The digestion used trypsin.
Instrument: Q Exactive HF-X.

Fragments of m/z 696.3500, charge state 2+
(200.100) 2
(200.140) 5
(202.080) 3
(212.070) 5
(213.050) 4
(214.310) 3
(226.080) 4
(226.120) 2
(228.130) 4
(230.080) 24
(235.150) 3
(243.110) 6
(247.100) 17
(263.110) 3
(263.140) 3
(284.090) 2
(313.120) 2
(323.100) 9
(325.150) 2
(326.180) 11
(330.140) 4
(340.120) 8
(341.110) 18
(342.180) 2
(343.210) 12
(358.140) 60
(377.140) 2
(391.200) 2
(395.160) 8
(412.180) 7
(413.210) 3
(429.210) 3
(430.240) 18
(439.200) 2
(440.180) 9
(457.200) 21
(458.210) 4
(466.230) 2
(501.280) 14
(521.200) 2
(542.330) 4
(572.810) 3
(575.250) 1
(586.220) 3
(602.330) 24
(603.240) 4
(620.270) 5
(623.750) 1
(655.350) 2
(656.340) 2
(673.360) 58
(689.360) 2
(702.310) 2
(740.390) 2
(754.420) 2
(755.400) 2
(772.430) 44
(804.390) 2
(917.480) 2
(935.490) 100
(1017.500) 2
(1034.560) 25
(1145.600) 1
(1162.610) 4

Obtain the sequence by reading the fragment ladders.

The precursor m/z of 696.3500 at charge 2+ translates to a neutral mass of 1390.685 Da.

y ions, from the C-terminus, starting at water plus a proton (19.018):
y 343.210: +324.192 = residues not identified by this step
y 430.240: +87.030 = S
y 501.280: +71.040 = A
y 602.330: +101.050 = T
y 673.360: +71.030 = A
y 772.430: +99.070 = V
y 935.490: +163.060 = Y
y 1034.560: +99.070 = V
y 1162.610: +128.050 = Q
What remains between the final y ion and the whole peptide (MH+)? 229.08 = a mass that would fit D + N

b ladder, starting at 1.007 for a proton, read from the N-terminus:
b2 230.080: +229.073 = a mass that would fit D + N
b3 358.140: +128.060 = Q
b4 457.200: +99.060 = V
b5 620.270: +163.070 = Y

Combined: [229.073]QVYVATAS[324.192]. These steps give only the mass of each gap.

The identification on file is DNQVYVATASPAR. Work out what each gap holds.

- DN: calculated 229.070, observed 229.073
- PAR: calculated 324.191, observed 324.192
The peptide's calculated mass is 1390.684 Da.

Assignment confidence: very strong
Interpreted peaks: y3 at 343.210, y4 at 430.240, y5 at 501.280, y6 at 602.330, y7 at 673.360, y8 at 772.430, y9 at 935.490, y10 at 1034.560, y11 at 1162.610, b2 at 230.080, b3 at 358.140, b4 at 457.200, b5 at 620.270, y3-NH3 at 326.180, y4-NH3 at 413.210, y7-H2O at 655.350, y7-NH3 at 656.340, y8-H2O at 754.420, y8-NH3 at 755.400, y9-H2O at 917.480, y11-NH3 at 1145.600, y11-H2O++ at 572.810, b2-H2O at 212.070, b2-NH3 at 213.050, b3-H2O at 340.120, b3-NH3 at 341.110, b4-H2O at 439.200, b4-NH3 at 440.180, b5-NH3 at 603.240, b6-NH3 at 702.310, a2 at 202.080, a3 at 330.140, a4 at 429.210, int. NQ at 243.110, int. VY at 263.140, int. QVY at 391.200